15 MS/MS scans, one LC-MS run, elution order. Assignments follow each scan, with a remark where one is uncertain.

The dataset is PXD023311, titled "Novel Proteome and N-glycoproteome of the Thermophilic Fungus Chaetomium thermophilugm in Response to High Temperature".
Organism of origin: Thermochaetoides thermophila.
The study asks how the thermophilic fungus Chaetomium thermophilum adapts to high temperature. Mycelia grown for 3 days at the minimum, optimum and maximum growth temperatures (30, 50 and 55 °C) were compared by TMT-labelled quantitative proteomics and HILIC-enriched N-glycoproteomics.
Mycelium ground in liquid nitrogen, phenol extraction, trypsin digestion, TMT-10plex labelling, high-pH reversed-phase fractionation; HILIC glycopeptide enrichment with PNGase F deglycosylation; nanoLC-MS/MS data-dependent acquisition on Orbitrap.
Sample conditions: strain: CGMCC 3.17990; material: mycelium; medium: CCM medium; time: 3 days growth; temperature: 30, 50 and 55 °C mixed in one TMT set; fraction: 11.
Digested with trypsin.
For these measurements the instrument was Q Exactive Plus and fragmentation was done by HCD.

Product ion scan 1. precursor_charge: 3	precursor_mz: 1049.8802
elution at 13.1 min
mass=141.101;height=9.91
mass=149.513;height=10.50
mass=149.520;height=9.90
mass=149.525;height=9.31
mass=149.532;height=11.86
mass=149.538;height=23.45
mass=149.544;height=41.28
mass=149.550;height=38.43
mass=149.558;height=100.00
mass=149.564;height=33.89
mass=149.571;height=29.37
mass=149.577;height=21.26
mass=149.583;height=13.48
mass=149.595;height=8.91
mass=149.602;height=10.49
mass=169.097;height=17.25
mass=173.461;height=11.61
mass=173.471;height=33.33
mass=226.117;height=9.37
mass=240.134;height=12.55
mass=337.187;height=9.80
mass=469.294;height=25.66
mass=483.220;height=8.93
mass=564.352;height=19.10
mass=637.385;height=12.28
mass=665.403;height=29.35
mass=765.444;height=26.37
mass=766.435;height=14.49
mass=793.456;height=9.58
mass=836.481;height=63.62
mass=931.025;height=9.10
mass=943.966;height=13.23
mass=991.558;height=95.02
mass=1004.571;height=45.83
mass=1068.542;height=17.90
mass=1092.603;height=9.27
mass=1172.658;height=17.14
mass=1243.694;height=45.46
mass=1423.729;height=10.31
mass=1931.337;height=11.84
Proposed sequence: (tmt)-APAPAQAPAPAAPQQQSEN(deam)TPTQTSTK(tmt)
Estimated confidence: 65%
Close rivals: (tmt)-APAPAQAPAPAAPQQQ(deam)SENTPTQTSTK(tmt), probability 10%; (tmt)-APAPAQAPAPAAPQQ(deam)QSENTPTQTSTK(tmt), probability 10%; (tmt)-APAPAQAPAPAAPQ(deam)QQSENTPTQTSTK(tmt), probability 5%
Source protein: Uncharacterized protein (CTHT_0025970, G0S697)
Peak annotations, assuming the first:
991.558 → y7
836.481 → b7
1004.571 → b9
1243.694 → b12
665.403 → y4
765.444 → b6
469.294 → b3
564.352 → y3
169.097 → internal PA
1172.658 → b11
943.966 → y15-H2O++
240.134 → internal APA
637.385 → b5
141.101 → internal PA-CO
337.187 → internal PAPA
793.456 → y5
226.117 → internal PQ
1092.603 → y8

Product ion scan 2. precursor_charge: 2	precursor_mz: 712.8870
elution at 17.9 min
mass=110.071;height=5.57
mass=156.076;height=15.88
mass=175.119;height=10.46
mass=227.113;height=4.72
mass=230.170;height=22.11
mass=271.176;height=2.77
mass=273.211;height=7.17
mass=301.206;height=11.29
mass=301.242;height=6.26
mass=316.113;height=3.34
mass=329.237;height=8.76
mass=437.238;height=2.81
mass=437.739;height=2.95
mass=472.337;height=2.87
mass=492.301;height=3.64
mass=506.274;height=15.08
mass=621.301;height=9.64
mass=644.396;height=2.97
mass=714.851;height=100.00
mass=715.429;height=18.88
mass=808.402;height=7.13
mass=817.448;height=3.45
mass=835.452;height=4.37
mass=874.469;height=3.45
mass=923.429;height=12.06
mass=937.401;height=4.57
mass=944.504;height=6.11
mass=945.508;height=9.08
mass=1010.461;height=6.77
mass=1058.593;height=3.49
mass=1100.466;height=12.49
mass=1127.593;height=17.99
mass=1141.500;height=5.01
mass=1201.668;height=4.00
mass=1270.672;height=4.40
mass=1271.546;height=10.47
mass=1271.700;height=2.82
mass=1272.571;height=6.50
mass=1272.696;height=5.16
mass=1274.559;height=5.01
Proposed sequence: (tmt)-QEASVAGAIAAAH
Estimated confidence: 50%
Peak annotations:
230.170 → tag ion
156.076 → y1
110.071 → immonium H
227.113 → y2

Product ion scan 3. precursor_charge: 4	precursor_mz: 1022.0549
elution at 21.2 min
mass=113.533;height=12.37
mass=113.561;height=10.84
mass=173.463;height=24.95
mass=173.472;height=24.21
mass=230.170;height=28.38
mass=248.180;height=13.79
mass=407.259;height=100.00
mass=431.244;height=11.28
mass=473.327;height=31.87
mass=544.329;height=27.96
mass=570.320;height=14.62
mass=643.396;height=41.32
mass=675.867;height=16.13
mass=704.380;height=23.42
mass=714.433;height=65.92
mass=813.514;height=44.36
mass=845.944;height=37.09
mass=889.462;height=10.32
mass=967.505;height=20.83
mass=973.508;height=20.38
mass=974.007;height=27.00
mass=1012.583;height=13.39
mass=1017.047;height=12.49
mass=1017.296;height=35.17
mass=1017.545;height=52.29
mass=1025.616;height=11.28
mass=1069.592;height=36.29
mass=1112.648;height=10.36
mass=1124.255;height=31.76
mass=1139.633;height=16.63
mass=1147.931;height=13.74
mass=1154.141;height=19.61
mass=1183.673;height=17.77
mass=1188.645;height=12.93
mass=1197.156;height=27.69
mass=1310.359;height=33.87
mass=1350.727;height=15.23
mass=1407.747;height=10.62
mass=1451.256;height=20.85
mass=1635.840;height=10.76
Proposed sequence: (tmt)-NSLVAPTISAPK(tmt)EEQNPASPWGPNPNDPSRPK(tmt) with an M+2 precursor
Estimated confidence: 99%
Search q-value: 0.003 | Source protein: RNA-binding protein VTS1 (CTHT_0027430, G0S749)
Peak annotations:
407.259 → y5++
714.433 → b5
1017.545 → prec-NH3++++ 13C
813.514 → y5
643.396 → b4
845.944 → y13++
1069.592 → b16++
1017.296 → prec-NH3++++
473.327 → y2
230.170 → tag ion
544.329 → b3
1197.156 → b19++
974.007 → y16++ 13C
704.380 → y11++
967.505 → y22+++
973.508 → y16++
1139.633 → y8
675.867 → y10++
1350.727 → y10
570.320 → y8++
1188.645 → b19-NH3++
1017.047 → prec-H2O++++
431.244 → b2
1025.616 → b8
1635.840 → b27++
1407.747 → y11
1112.648 → b9
889.462 → y14++

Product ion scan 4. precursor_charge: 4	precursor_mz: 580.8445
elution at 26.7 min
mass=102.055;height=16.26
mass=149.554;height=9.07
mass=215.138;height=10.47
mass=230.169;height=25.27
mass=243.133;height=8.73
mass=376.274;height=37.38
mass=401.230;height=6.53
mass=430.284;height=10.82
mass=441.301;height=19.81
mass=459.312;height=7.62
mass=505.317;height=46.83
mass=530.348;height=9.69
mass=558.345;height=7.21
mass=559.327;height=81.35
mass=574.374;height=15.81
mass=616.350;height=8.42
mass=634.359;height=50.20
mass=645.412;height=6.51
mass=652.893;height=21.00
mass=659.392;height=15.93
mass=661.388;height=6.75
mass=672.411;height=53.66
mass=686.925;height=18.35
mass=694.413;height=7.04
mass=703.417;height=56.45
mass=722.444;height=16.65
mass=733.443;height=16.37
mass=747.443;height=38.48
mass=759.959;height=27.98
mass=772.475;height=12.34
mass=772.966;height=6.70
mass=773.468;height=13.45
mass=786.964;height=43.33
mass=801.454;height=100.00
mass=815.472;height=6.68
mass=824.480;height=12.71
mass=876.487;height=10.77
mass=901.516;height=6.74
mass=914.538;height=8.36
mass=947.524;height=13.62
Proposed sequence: (tmt)-TVEIEITK(tmt)AELEEK(tmt) with an M+1 precursor
Estimated confidence: 99%
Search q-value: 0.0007 | Source protein: Putative GTP binding protein (CTHT_0061230, G0SF92)
Peak annotations:
801.454 → b5
559.327 → b3
703.417 → y8++
672.411 → b4
634.359 → y3
505.317 → y2
786.964 → b10++
747.443 → y4
376.274 → y1
759.959 → y9++
230.169 → tag ion
652.893 → y7++
441.301 → internal TK(tmt)-H2O
686.925 → b8++
722.444 → b9++
102.055 → immonium E
659.392 → internal TK(tmt)AE
947.524 → y6
824.480 → y10++
430.284 → b2
876.487 → y5
215.138 → internal IT
530.348 → internal TK(tmt)A
243.133 → internal EI
616.350 → y3-H2O
914.538 → b6
459.312 → internal TK(tmt)
558.345 → internal K(tmt)AE
694.413 → y8-H2O++
815.472 → y10-H2O++

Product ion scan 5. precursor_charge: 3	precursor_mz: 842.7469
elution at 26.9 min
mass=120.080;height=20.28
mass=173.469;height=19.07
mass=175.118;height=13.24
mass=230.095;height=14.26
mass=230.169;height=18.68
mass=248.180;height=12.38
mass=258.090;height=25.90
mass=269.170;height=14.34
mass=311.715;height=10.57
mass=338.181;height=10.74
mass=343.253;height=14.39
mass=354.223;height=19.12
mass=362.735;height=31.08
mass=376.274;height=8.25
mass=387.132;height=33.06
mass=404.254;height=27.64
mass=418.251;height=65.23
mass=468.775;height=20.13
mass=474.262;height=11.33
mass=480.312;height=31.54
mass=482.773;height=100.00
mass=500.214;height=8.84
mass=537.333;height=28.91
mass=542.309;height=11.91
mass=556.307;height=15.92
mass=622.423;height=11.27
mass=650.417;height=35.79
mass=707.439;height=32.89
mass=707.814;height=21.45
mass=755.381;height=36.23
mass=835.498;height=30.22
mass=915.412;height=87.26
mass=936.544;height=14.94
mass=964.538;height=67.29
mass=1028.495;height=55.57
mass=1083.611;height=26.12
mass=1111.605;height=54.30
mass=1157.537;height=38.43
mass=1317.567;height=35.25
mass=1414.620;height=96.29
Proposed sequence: (tmt)-LHGLGQEFPC(cam)EIC(cam)GNFVYR with an M+1 precursor
Estimated confidence: 99%
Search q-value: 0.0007 | Source protein: RNA splicing factor PRP9-like protein (CTHT_0027610, G0S767)
Peak annotations:
482.773 → b7++
1414.620 → y11
915.412 → y7
964.538 → b7
418.251 → b6++
1028.495 → y8
1111.605 → b8
1157.537 → y9
755.381 → y6
650.417 → b4
1317.567 → y10
387.132 → internal PC(cam)E
707.439 → b5
480.312 → b2
835.498 → b6
537.333 → b3
1083.611 → a8
258.090 → internal PC(cam)
707.814 → y11++
120.080 → immonium F
354.223 → b5++
230.169 → tag ion
556.307 → b8++
936.544 → a7
343.253 → b1
269.170 → b3++
230.095 → internal PC(cam)-CO
175.118 → y1
474.262 → b7-NH3++
622.423 → a4
338.181 → y2
500.214 → internal PC(cam)EI

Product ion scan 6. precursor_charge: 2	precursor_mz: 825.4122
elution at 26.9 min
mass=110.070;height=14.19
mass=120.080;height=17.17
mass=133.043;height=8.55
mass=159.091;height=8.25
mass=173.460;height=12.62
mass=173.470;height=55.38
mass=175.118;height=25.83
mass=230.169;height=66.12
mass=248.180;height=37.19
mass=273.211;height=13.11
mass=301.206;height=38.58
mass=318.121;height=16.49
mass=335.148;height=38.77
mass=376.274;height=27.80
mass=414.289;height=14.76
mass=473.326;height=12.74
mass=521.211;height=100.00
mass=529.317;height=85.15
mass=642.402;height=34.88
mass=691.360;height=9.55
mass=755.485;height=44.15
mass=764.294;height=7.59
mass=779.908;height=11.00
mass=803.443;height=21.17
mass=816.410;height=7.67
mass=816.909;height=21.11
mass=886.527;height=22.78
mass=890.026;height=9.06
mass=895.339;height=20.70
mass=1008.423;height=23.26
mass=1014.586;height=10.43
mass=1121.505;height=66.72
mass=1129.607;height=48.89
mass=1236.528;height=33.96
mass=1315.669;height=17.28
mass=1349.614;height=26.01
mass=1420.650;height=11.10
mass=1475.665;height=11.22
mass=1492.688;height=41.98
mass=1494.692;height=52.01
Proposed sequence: (tmt)-AIDLLMQDGEC(cam)R
Estimated confidence: 99%
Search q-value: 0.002 | Source protein: Succinate dehydrogenase [ubiquinone] flavoprotein subunit, mitochondrial (CTHT_0057970, G0SCP6) | Specificity: one end was not made by the enzyme
Peak annotations:
521.211 → y4
529.317 → b3
1121.505 → y9
230.169 → tag ion
1129.607 → b8
755.485 → b5
335.148 → y2
301.206 → b1
642.402 → b4
1236.528 → y10
1349.614 → y11
175.118 → y1
1008.423 → y8
886.527 → b6
895.339 → y7
1315.669 → b10
318.121 → y2-NH3
414.289 → b2
273.211 → a1
1014.586 → b7
133.043 → immonium C(cam)
816.410 → prec-H2O++
764.294 → y6

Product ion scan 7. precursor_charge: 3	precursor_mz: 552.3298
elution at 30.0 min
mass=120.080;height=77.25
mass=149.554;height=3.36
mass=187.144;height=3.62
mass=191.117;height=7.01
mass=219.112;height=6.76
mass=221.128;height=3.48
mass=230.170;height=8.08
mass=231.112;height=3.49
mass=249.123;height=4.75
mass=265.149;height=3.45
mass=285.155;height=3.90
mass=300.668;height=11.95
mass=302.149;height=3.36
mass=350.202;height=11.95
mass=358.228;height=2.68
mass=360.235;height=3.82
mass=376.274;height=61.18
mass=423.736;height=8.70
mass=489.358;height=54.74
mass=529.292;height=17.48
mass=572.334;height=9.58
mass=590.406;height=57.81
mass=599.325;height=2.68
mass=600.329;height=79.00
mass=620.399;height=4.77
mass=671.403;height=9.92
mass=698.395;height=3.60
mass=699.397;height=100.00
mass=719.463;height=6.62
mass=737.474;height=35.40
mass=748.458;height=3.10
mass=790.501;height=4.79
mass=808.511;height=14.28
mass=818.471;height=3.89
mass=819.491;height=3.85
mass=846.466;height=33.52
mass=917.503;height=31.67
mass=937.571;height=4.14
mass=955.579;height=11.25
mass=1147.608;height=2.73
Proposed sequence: (tmt)-QGNAVFAFTLK(tmt) with an M+1 precursor
Estimated confidence: 99%
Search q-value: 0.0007 | Source protein: Putative lipid transfer protein (CTHT_0052550, G0SDP8)
Peak annotations:
699.397 → b5
600.329 → b4
120.080 → immonium F
376.274 → y1
590.406 → y3
489.358 → y2
737.474 → y4
846.466 → b6
917.503 → b7
529.292 → b3
808.511 → y5
955.579 → y6
671.403 → a5
572.334 → a4
230.170 → tag ion
191.117 → internal FA-CO
219.112 → internal FA
719.463 → y4-H2O
790.501 → y5-H2O
249.123 → internal FT
937.571 → y6-H2O
285.155 → internal NAV
818.471 → a6
360.235 → y4-H2O++
231.112 → internal FT-H2O
221.128 → internal FT-CO
1147.608 → b9-H2O
358.228 → b1

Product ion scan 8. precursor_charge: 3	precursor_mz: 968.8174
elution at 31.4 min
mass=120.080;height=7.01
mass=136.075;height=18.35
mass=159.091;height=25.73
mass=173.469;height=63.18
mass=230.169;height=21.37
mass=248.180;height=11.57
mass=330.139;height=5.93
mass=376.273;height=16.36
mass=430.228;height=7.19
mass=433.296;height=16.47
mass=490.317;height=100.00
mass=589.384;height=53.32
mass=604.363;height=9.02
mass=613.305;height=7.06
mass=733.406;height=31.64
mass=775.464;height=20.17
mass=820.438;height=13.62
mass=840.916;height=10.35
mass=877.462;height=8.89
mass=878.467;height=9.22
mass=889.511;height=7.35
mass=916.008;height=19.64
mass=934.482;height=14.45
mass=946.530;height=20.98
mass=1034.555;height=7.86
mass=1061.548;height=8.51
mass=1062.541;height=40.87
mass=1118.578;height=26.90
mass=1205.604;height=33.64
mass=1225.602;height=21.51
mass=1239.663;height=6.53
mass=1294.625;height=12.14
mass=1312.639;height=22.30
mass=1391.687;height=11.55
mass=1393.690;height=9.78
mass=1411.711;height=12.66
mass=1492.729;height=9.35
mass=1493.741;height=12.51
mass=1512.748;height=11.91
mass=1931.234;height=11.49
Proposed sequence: (tmt)-FNLESGGQYSVTWSGN(deam)GNWVGGK(tmt) with an M+1 precursor
Estimated confidence: 90%
Source protein: Endo-1,4-beta-xylanase (CTHT_0042130, G0SAF9)
Peak annotations:
490.317 → y3
589.384 → y4
1062.541 → b8
1205.604 → y10
733.406 → b4
1118.578 → y9
159.091 → immonium W
1312.639 → b10
1225.602 → b9
230.169 → tag ion
946.530 → y7
775.464 → y5
136.075 → immonium Y
433.296 → y2
376.273 → y1
934.482 → b7
820.438 → b5
1411.711 → b11
1493.741 → y12 13C
1294.625 → b10-H2O
1512.748 → b12
1391.687 → y11
1393.690 → b11-H2O
1492.729 → y12
878.467 → b6 13C
604.363 → b3
877.462 → b6
1061.548 → y8
889.511 → y6
120.080 → immonium F
330.139 → internal SGGQ

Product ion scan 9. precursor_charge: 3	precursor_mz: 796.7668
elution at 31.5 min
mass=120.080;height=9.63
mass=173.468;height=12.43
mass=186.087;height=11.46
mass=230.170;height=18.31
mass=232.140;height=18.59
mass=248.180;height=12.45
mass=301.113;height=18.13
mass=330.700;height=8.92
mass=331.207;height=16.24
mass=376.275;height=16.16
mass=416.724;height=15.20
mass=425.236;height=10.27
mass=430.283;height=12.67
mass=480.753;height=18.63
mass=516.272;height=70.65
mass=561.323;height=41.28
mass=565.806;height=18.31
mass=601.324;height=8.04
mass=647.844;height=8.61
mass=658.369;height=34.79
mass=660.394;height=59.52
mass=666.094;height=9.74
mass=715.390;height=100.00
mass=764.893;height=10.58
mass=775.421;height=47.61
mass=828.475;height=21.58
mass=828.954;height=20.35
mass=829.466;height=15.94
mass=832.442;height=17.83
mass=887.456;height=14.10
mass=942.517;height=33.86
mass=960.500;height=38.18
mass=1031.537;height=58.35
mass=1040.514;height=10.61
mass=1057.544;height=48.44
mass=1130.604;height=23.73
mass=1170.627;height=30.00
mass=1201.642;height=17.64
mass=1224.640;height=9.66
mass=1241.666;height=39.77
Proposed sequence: (tmt)-TVM(ox)VNGQAVALDNLGPMVVGR with an M+2 precursor
Estimated confidence: 95%
Close rivals: (tmt)-TVM(ox)VN(deam)GQAVALDNLGPMVVGR with an M+1 precursor, probability 5%
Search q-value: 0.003 | Source protein: Uncharacterized protein (CTHT_0007020, G0RYK5)
Peak annotations, assuming the first:
715.390 → y7
1057.544 → y10
1241.666 → y12
658.369 → y6
942.517 → y9
1170.627 → y11
828.475 → y8
232.140 → y2
230.170 → tag ion
331.207 → y3
430.283 → b2
186.087 → internal GQ
1040.514 → y10-NH3
1224.640 → y12-NH3

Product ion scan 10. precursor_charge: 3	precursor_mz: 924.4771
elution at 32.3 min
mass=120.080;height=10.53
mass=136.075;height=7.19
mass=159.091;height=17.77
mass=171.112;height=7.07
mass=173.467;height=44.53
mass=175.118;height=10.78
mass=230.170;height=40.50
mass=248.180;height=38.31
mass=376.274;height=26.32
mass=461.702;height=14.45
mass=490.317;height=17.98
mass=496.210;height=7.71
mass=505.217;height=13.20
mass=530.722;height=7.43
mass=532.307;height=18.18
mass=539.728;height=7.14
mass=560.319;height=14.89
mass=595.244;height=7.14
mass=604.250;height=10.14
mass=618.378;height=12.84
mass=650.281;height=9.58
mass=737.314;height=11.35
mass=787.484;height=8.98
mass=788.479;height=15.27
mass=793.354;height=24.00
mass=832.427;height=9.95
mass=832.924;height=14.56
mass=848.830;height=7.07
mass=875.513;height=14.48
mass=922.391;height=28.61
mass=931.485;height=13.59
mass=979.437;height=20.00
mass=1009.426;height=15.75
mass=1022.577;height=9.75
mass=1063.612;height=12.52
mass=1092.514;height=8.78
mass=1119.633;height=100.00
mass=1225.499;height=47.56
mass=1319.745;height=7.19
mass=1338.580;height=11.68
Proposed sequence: (tmt)-MC(cam)ESGQSSELISLPFSGLQNK(tmt) with an M+1 precursor
Estimated confidence: 99%
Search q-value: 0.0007 | Source protein: Nucleoporin NUP120 (NUP120, G0S0E7)
Peak annotations:
1119.633 → y8
1225.499 → b9
230.170 → tag ion
922.391 → b6
376.274 → y1
490.317 → y2
1009.426 → b7
788.479 → y5
560.319 → y8++
875.513 → y6
618.378 → y3
1338.580 → b10
737.314 → b4
120.080 → immonium F
1022.577 → y7
650.281 → b3
1319.745 → y10
171.112 → internal GL

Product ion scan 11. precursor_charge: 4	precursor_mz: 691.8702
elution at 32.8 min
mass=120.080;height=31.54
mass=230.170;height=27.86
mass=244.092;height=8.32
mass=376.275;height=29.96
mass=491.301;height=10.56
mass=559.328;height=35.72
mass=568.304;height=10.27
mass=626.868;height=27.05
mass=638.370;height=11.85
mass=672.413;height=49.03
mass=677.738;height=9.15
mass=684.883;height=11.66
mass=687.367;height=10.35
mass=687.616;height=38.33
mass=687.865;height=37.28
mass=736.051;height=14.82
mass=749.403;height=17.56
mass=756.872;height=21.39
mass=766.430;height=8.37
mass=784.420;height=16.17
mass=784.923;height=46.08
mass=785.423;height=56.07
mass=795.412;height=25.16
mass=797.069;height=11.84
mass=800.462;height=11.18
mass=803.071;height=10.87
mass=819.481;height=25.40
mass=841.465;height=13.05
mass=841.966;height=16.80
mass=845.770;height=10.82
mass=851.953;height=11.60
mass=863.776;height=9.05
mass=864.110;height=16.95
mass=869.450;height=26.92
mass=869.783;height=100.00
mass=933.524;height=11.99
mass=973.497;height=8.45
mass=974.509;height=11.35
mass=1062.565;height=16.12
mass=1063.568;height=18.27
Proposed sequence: (tmt)-SLELFNEIAEDK(tmt)EQFDK(tmt) and a sodium ion in place of a proton (+21.982 Da), position not fixed by the fragments
Estimated confidence: 90%
Source protein: Heat shock protein hsp90-like protein (CTHT_0068330, G0SH15)
Peak annotations:
672.413 → b4
687.616 → prec-NH3++++
687.865 → prec-NH3++++ 13C
559.328 → b3
120.080 → immonium F
376.275 → y1
230.170 → tag ion
626.868 → y6++
819.481 → b5
795.412 → y9++
1063.568 → b7 13C
749.403 → y4-NH3
1062.565 → b7
736.051 → y14+++
933.524 → b6
638.370 → y3
851.953 → y10++
491.301 → y2
687.367 → prec-H2O++++
568.304 → y10+++
973.497 → y12++
766.430 → y4
244.092 → internal NE

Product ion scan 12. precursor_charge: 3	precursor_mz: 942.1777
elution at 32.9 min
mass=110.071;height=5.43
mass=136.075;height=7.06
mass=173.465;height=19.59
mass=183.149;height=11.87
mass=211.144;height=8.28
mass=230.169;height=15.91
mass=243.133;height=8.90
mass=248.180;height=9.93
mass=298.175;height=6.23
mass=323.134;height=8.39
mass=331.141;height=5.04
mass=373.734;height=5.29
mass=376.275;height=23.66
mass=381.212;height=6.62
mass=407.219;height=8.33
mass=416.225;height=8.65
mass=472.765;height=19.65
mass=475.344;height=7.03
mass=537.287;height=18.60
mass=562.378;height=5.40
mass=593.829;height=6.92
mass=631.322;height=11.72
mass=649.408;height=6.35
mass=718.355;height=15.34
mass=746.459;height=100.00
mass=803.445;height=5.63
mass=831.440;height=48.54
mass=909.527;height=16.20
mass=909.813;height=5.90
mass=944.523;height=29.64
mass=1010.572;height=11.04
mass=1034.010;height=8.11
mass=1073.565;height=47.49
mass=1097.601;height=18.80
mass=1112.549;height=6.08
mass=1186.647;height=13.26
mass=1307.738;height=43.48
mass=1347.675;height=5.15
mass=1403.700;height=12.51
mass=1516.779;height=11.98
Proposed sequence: (tmt)-QSADSLLELC(cam)GLPLSTYPSSVK(tmt) with an M+1 precursor
Estimated confidence: 99%
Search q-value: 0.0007 | Source protein: glycerol kinase (CTHT_0042250, G0SAG9)
Peak annotations:
746.459 → y5
831.440 → b6
1073.565 → b8
1307.738 → y10
944.523 → b7
376.275 → y1
1097.601 → y8
909.527 → y6
230.169 → tag ion
718.355 → b5
1186.647 → b9
1403.700 → b11
1516.779 → b12
183.149 → internal LP-CO
631.322 → b4
1010.572 → y7
243.133 → internal LE
211.144 → internal LP
136.075 → immonium Y
475.344 → y2
649.408 → y4
298.175 → internal PLS
803.445 → a6
562.378 → y3
373.734 → y5++
331.141 → internal LC(cam)G

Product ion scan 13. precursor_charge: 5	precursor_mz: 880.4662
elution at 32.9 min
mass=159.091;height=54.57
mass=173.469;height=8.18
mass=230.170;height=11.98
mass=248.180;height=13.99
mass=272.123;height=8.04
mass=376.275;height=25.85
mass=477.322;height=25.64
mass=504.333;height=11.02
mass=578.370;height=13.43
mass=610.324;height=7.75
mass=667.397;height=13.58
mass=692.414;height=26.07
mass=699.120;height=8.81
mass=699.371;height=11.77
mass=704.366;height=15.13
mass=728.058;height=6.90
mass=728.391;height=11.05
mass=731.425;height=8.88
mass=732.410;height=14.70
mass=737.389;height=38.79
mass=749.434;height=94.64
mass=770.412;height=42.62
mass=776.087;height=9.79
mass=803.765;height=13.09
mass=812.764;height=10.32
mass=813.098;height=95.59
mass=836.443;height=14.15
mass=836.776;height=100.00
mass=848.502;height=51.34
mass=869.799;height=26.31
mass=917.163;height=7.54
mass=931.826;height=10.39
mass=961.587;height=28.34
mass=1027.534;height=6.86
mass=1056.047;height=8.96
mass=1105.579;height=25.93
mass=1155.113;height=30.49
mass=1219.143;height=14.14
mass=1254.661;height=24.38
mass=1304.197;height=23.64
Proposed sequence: VMVK(tmt)VSPDEDHDTQIEGVVQAVWMSGVDGVIVGNTTK(tmt)
Estimated confidence: 60%
Peak annotations:
749.434 → y5
159.091 → immonium W
848.502 → y6
961.587 → y7
692.414 → y4
376.275 → y1
477.322 → y2
732.410 → y5-NH3
578.370 → y3
230.170 → tag ion
731.425 → y5-H2O
272.123 → internal GVD

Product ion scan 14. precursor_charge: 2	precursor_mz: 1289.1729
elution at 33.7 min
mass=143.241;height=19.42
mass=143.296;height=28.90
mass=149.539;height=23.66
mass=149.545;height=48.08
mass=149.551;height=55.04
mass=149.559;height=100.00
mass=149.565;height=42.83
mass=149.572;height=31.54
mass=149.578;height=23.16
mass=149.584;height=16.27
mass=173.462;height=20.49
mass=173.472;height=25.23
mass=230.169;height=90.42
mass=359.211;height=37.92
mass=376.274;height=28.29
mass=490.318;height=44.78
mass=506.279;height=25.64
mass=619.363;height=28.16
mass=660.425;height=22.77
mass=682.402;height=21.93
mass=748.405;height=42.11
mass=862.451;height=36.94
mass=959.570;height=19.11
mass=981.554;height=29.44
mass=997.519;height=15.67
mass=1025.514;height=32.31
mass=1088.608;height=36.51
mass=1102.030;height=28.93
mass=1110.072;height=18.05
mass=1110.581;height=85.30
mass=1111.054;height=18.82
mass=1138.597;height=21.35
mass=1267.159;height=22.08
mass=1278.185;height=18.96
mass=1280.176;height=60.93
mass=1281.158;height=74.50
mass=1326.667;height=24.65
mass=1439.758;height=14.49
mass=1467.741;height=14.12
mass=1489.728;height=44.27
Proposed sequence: (tmt)-EFLENYLLTDEGLEAVNK(tmt) plus a sodium ion in place of a proton (+21.982 Da), site not determined
Estimated confidence: 90%
Source protein: Maltose/maltodextrin-binding periplasmic protein (malE, P0AEX9)
Peak annotations:
230.169 → tag ion
1110.581 → y8
1280.176 → prec-H2O++
490.318 → y2
748.405 → b4
359.211 → b1
862.451 → b5
1025.514 → b6
981.554 → y7
376.274 → y1
619.363 → b3
506.279 → b2
1326.667 → y10
660.425 → y4
1138.597 → b7
1110.072 → y17++
997.519 → a6
1439.758 → y11
1467.741 → b10

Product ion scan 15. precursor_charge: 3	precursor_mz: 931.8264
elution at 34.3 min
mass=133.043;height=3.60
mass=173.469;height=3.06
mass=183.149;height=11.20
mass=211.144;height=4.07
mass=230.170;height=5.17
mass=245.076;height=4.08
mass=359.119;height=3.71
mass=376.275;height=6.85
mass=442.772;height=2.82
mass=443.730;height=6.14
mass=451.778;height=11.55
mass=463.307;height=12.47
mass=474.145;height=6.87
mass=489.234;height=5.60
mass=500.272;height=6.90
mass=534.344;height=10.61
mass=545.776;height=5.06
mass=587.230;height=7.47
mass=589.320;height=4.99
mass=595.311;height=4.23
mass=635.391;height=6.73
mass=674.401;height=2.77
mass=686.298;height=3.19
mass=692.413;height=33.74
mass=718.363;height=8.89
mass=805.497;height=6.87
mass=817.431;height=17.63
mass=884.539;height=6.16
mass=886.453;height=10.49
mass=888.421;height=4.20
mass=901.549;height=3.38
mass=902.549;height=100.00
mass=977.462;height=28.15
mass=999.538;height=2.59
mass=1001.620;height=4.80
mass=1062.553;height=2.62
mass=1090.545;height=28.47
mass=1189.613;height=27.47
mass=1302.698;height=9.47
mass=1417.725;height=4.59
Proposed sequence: (tmt)-LMDEVC(cam)IVLDENDVP(ox)IGTASK(tmt) with an M+1 precursor
Estimated confidence: 90%
Source protein: isopentenyl-diphosphate Delta-isomerase (CTHT_0033420, G0S5S2)
Peak annotations:
692.413 → y5
1090.545 → b7
977.462 → b6
1189.613 → b8
817.431 → b5
463.307 → y2
534.344 → y3
1302.698 → b9
718.363 → b4
474.145 → internal DEND
805.497 → y6
376.275 → y1
635.391 → y4
230.170 → tag ion
589.320 → b3
1417.725 → b10
245.076 → internal DE
359.119 → internal DEN
133.043 → immonium C(cam)
674.401 → y5-H2O
1062.553 → a7